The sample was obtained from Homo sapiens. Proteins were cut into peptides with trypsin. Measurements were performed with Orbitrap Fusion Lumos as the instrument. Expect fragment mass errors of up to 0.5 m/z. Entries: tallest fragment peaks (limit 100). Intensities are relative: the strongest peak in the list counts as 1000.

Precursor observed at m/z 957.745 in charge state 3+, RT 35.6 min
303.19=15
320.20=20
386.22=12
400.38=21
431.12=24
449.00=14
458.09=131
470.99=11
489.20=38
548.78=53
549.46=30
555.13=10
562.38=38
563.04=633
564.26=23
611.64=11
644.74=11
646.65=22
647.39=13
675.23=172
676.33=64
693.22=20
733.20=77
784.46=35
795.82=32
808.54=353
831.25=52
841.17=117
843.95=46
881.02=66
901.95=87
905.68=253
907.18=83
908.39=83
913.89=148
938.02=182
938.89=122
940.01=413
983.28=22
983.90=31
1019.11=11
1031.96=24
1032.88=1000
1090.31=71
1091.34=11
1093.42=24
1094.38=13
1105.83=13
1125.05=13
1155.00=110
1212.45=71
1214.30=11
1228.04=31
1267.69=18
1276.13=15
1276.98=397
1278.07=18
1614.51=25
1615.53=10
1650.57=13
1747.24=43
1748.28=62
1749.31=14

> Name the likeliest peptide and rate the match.
[TMT6plex]-LGNREDPLPQDS[Phospho]FEGVDEDEWD (99%)

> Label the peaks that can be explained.
431.12: y3-H2O+, 458.09: b6++, 563.04: b8++, 675.23: y5-H2O+ or b10++, 733.20: b11++, 808.54: y6+, 841.17: b13-H3PO4++, 881.02: b13-H2O++, 905.68: b14-H3PO4++, 907.18: y7+, 983.90: b16-H3PO4++, 1032.88: b16++, 1090.31: b17++, 1093.42: y9+, 1094.38: y9+ isotope, 1155.00: b18++, 1212.45: b19++, 1276.98: b20++, 1650.57: y13+

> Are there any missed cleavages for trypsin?
1, located after R4.

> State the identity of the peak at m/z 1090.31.
That's b17++ at m/z 1090.31, in other words the first 17 residues (LGNREDPLPQDSFEGVD), charge 2+.

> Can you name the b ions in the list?
b6, b8, b11, b16, b17, b18, b19 and b20.

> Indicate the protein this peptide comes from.
Coronin-7 (CORO7, P57737), residues 904 to 925.